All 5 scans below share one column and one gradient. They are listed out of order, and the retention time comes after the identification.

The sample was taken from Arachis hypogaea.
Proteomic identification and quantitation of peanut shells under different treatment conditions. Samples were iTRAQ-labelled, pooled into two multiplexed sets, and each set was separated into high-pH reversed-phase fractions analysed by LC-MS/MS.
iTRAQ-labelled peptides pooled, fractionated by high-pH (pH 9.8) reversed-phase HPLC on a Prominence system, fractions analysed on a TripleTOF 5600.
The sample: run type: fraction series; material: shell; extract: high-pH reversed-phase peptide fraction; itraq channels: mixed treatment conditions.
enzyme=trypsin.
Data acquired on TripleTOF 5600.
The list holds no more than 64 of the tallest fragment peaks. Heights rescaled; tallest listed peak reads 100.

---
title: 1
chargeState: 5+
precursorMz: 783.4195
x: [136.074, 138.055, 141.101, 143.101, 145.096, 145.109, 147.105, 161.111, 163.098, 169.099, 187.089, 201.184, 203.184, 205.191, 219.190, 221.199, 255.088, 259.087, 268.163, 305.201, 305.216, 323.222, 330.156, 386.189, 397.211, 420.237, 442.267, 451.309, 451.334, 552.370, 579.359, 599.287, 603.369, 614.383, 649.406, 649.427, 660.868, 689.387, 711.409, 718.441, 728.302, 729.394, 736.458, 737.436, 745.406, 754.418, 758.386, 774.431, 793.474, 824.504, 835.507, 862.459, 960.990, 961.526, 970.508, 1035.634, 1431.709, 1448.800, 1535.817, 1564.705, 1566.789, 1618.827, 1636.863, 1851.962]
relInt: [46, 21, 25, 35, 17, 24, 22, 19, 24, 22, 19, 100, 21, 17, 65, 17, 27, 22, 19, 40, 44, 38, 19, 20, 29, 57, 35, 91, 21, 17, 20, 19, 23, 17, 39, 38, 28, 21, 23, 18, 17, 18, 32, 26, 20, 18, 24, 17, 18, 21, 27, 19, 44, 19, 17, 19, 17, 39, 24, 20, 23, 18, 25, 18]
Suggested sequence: (+304.21)-DK(+304.21)PAANN(+0.98)GASTSGASVPAVESDEISIVSPTK(+304.21)
Probability: 85%
Next best: (+304.21)-DK(+304.21)PAAN(+0.98)NGASTSGASVPAVESDEISIVSPTK(+304.21), 10%
Peak annotations for the first candidate: y1 at 451.309, b1 at 420.237, b15-H2O++ at 960.990, b9 at 1448.800, y3 at 649.427, y4 at 736.458, int(PAVE) at 397.211, b7++ at 660.868, y5 at 835.507, b11 at 1636.863, b10 at 1535.817, b6++ at 603.369, b8++ at 689.387, b12++ at 862.459, int(VPA) at 268.163, y7 at 1035.634, b14 at 1851.962, y4-H2O at 718.441, y2 at 552.370
Elution time: 21.6 minutes

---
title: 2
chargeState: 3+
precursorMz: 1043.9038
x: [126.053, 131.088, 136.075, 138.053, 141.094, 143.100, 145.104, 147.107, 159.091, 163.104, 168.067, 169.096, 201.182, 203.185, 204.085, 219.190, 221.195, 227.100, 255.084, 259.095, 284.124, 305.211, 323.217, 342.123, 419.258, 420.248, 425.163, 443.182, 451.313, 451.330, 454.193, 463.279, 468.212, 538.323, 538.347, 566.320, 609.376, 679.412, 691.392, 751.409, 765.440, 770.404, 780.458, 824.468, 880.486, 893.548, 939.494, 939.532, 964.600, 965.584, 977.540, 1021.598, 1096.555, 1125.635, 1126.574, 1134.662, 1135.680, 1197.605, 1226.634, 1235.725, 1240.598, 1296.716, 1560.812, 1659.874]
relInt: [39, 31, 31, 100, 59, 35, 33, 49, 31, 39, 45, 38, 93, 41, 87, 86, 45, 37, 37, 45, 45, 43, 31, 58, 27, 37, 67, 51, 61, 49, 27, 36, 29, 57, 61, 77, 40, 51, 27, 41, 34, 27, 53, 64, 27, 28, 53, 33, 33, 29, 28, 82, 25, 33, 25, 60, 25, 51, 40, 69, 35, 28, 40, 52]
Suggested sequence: (+304.21)-NFITLAGLTPEDTLLTWN(+0.98)NTASK(+304.21)
Probability: 98%
Peak annotations: b7 at 1021.598, b2 at 566.320, b9 at 1235.725, y5 at 824.468, y2 at 538.347, y1 at 451.313, b8 at 1134.662, a2 at 538.323, b4 at 780.458, y6 at 939.494, b13-H2O at 1659.874, b3 at 679.412, whole tag at 305.211, y3 at 609.376, y8 at 1226.634, imm. W at 159.091, b5 at 893.548, b1 at 419.258
Elution time: 54.7 minutes

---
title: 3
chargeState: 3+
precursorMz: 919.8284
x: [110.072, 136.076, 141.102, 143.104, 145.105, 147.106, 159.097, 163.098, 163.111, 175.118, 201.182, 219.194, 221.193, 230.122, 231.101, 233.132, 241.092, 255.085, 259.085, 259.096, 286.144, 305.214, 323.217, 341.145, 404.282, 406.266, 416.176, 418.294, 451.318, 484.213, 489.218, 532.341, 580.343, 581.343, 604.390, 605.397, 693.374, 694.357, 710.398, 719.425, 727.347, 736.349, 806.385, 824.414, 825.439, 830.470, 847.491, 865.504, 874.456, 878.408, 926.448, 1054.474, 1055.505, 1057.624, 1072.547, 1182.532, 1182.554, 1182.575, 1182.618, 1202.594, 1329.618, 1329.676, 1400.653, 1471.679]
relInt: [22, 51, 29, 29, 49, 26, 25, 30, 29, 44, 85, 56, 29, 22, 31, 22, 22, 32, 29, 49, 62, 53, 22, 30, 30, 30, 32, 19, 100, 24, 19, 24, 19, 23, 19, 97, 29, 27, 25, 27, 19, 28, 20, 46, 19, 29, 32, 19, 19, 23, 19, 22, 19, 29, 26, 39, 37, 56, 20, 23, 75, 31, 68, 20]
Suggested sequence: (+304.21)-TATN(+0.98)MTEQFAALAAIAQNPGK(+304.21)
Probability: 95%
Peak annotations: y1 at 451.318, y3 at 605.397, b9 at 1329.618, b10 at 1400.653, whole tag at 305.214, b5 at 824.414, b8 at 1182.554, y5 at 847.491, b1 at 406.266, b4 at 693.374, y5-NH3 at 830.470, y4 at 719.425, b11 at 1471.679
Elution time: 48.1 minutes

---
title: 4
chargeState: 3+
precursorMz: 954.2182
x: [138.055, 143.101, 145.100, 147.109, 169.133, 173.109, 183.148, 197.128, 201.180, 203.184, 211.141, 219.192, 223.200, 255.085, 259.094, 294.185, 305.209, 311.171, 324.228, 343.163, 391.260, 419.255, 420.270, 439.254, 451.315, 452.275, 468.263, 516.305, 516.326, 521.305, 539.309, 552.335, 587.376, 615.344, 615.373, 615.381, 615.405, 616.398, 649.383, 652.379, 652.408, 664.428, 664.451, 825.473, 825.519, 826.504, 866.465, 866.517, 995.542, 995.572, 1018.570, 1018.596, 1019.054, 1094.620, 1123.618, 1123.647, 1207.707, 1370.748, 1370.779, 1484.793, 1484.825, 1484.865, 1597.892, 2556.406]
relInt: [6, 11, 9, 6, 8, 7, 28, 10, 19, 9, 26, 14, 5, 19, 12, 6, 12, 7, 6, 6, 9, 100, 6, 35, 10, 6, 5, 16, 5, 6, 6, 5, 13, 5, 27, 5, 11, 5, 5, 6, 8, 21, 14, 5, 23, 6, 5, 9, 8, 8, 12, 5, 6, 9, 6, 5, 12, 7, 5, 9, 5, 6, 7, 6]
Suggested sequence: (+304.21)-NPVPIPLIDINYLVESDGRK(+304.21)
Probability: 99%
Peak annotations: b1 at 419.255, int(PLID) at 439.254, b3 at 615.373, b5 at 825.519, b2 at 516.305, y3 at 664.451, a3 at 587.376, y8 at 1207.707, y15++ at 1018.570, y1 at 451.315, int(PV) at 197.128, y7 at 1094.620, y5 at 866.517, y10 at 1484.793, a1 at 391.260, y6 at 995.542, int(PV-CO) at 169.133, y11 at 1597.892, y9 at 1370.748, int(DIN) at 343.163, int(IPL) at 324.228, y17++ at 1123.647, int(PLIDI) at 552.335
Elution time: 49.4 minutes

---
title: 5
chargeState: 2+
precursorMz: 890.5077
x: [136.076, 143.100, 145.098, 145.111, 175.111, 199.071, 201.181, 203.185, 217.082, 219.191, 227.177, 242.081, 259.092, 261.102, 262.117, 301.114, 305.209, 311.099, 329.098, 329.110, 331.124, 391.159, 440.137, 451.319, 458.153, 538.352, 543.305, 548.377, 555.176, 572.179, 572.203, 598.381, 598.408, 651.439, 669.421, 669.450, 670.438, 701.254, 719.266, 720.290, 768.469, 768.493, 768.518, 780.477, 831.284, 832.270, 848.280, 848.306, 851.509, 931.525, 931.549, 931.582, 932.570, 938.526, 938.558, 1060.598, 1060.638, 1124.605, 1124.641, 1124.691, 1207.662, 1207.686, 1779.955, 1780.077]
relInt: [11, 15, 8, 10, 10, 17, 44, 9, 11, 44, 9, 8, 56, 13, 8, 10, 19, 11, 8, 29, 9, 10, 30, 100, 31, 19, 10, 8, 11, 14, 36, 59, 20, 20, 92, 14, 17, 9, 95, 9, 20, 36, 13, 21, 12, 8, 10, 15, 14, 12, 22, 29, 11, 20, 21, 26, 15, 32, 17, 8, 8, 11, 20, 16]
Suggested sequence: ILTTNLWSAELSK(+304.21)
Probability: 95%
Peak annotations: y1 at 451.319, y6 at 938.558, y4 at 780.477, y3 at 651.439, y2 at 538.352, y7 at 1124.641, y5 at 851.509, b5 at 543.305, b2 at 227.177
Elution time: 32.6 minutes